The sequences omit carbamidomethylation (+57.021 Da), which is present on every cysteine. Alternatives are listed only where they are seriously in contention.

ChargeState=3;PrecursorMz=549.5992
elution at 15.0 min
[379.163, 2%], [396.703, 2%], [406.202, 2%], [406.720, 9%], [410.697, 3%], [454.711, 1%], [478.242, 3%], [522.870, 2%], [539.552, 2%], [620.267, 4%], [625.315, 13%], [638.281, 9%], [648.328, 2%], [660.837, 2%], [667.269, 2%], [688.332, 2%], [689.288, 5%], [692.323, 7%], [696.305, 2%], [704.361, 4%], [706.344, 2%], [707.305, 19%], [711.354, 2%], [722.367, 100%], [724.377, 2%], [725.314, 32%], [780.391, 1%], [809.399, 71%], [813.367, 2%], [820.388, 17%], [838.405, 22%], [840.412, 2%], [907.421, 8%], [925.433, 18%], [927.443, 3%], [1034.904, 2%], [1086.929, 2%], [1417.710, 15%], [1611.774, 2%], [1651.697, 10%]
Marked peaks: 478.242 [y_4], 625.315 [y_5 +F], 722.367 [y_6 +P], 809.399 [y_7 +S], 638.281 [b_6], 725.314 [b_7 +S], 838.405 [b_8 +I], 925.433 [b_9 +S], 704.361 [y_6-H2O], 620.267 [b_6-H2O], 707.305 [b_7-H2O], 820.388 [b_8-H2O], 410.697 [b_8-H2O++], 907.421 [b_9-H2O], 454.711 [b_9-NH3++]
Proposed sequence: TNHPTSSISPFETTK, probable
Mods: none; Calculated mass: 1645.7948 Da; Error: -11.5 ppm; Intensity explained: 79%; Backbone bonds with an ion: 6 of 14; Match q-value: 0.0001; Taxon: Periconia digitata; Neutral mass: 1645.776 Da; Order not fixed by the main ion series: T1-S6, E12-K15

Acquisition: The sample comes from Periconia digitata. Conditions of this sample: strain: Y3 (CNCM I-4278); material: mycelium. Proteins were proteolysed with trypsin. The instrument used was timsTOF Pro.